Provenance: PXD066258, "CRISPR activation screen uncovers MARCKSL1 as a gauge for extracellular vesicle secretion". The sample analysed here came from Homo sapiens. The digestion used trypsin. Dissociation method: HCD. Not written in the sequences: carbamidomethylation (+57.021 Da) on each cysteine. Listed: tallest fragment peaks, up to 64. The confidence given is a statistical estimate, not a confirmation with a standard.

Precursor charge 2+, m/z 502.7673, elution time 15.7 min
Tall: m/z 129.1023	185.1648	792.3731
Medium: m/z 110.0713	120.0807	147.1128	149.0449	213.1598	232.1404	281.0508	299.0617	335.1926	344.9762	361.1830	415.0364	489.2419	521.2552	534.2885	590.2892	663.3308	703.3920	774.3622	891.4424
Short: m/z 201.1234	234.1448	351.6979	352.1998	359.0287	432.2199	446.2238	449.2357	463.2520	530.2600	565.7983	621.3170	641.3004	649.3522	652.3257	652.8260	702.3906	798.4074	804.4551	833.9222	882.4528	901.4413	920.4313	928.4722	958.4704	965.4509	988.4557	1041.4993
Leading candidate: LVEEAQTSK - 99%
Mods: none
Calculated mass: 1003.5186 Da
Precursor mass error: +1.4 ppm
Bond coverage: 8 of 8
Species: Homo sapiens
Order not fixed by the main ion series: none
Matched peaks: {"147.1128": "y1", "234.1448": "y2", "335.1926": "y3", "463.2520": "y4", "534.2885": "y5", "663.3308": "y6", "792.3731": "y7", "891.4424": "y8", "446.2238": "y8^2", "213.1598": "b2", "129.1023": "y1-H2O", "774.3622": "y7-H2O", "652.3257": "b6-H2O", "185.1648": "a2"}